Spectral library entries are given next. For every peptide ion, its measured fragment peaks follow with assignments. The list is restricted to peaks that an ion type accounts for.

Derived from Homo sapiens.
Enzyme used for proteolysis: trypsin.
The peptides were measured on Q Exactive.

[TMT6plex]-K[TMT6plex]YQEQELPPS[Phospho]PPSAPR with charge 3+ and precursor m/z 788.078
175.119 | 21 = y1
230.170 | 100 = whole tag
255.145 | 13 = y2-NH3
272.171 | 12 = y2
439.778 | 12 = b3 2+
504.299 | 23 = b4 2+
527.292 | 19 = y5
568.328 | 45 = b5 2+
587.426 | 16 = b1
624.345 | 76 = y6
632.849 | 62 = b6 2+
689.391 | 23 = b7 2+
693.367 | 18 = y7-H3PO4
790.418 | 26 = y8-H3PO4
887.471 | 17 = y9-H3PO4
1264.691 | 13 = b6
Confidence: 99%

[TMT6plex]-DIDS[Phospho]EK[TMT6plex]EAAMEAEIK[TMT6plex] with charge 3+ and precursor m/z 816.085
230.170 | 100 = whole tag
345.196 | 41 = b1
376.275 | 51 = y1
430.286 | 7 = a2
458.280 | 13 = b2
489.359 | 20 = y2
573.307 | 28 = b3
618.401 | 11 = y3
629.337 | 9 = b7-H3PO4 2+
642.327 | 9 = b4-H3PO4
689.436 | 15 = y4
700.377 | 6 = b9-H3PO4 2+
771.373 | 7 = b5-H3PO4
818.480 | 11 = y5
830.419 | 5 = b11-H3PO4 2+
830.919 | 7 = b11-H3PO4 2+ 13C
949.523 | 8 = y6
1020.555 | 6 = y7
Confidence: 99%

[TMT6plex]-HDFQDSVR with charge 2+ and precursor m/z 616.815
110.071 | 88 = H immonium
112.087 | 8 = R-NH3 immonium
120.080 | 15 = F immonium
158.092 | 18 = y1-NH3
159.112 | 13 = internal SV-CO
175.118 | 56 = y1
187.107 | 6 = internal SV
230.169 | 100 = whole tag
339.233 | 7 = a1
361.218 | 46 = y3
367.228 | 13 = b1
482.254 | 34 = b2
629.322 | 12 = b3
751.370 | 29 = y6
866.397 | 10 = y7
872.406 | 14 = b5
Confidence: 99%

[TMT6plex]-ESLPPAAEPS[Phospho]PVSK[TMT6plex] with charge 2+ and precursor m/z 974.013
230.170 | 83 = whole tag
240.134 | 8 = internal PAA
266.149 | 13 = internal PPA
331.218 | 15 = a1
337.186 | 14 = internal PPAA
359.212 | 36 = b1
376.275 | 24 = y1
418.249 | 24 = a2
428.233 | 10 = b2-H2O
446.244 | 100 = b2
463.307 | 37 = y2
466.229 | 31 = internal PPAAE
531.333 | 53 = a3
541.318 | 12 = b3-H2O
559.328 | 73 = b3
645.865 | 12 = y11-H3PO4 2+
656.380 | 12 = b4
659.428 | 46 = y4
728.450 | 9 = y5-H3PO4
824.468 | 10 = b6
825.500 | 40 = y6-H3PO4
895.509 | 7 = b7
1024.551 | 12 = b8
1193.672 | 9 = y10-H3PO4
1290.725 | 16 = y11-H3PO4
Confidence: 99%